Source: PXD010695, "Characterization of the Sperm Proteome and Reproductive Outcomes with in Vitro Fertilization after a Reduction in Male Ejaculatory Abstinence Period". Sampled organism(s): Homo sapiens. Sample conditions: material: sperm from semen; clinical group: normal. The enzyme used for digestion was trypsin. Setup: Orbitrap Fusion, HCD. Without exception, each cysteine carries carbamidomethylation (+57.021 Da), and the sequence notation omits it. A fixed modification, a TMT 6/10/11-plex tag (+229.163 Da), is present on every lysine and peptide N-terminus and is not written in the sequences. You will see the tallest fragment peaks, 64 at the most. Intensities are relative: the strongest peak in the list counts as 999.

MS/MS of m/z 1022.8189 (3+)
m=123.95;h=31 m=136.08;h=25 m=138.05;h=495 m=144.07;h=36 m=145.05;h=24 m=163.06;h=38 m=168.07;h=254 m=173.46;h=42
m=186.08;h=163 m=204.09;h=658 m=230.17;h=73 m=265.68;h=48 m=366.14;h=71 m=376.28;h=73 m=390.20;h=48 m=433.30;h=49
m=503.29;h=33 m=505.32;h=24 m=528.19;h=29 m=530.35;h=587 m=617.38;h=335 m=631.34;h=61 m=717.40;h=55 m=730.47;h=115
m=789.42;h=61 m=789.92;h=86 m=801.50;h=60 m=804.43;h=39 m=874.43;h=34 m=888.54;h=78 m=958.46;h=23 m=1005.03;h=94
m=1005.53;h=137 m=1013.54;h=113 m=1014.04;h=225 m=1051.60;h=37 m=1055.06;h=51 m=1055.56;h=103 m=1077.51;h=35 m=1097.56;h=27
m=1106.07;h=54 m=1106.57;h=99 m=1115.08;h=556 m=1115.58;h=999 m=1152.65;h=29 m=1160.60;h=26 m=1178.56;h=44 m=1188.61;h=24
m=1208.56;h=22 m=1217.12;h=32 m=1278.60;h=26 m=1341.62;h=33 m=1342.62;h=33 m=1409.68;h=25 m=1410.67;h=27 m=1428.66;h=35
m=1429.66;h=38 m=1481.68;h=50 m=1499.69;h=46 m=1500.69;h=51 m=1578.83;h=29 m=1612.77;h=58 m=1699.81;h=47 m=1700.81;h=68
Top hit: CLQN(HexNAc2Hex3Fuc1)ETYSALSPGK at M+2
Certainty: good, 90%
Modified residues: an N-glycan of composition HexNAc2Hex3Fuc1 on N4; Elemental formula: C122[13C]8H212N22[15N]2O57S; Calculated monoisotopic mass: 3063.4358 Da; Share of listed intensity explained: 77%; Residues the ladder does not order: N4-E5
Identified fragments:
ion	m/z
imm. Y	136.08
HexNAc fragment oxonium	138.05
HexNAc fragment oxonium	144.07
HexNAc-2H2O oxonium	168.07
HexNAc-H2O oxonium	186.08
HexNAc oxonium	204.09
cleaved tag	230.17
y3²⁺	265.68
HexHexNAc oxonium	366.14
y1	376.28
b1	390.20
y2	433.30
b2	503.29
Hex2HexNAc oxonium	528.19
y3	530.35
y4	617.38
b3	631.34
y5	730.47
y6	801.50
b5	874.43
y7	888.54
b6-NH3	958.46
Y0²⁺	1013.54
Y0²⁺+i	1014.04
y8	1051.60
Y1²⁺	1115.08
Y1²⁺+i	1115.58
y9	1152.65
b8-NH3	1208.56
b9-H2O	1278.60
b10	1409.68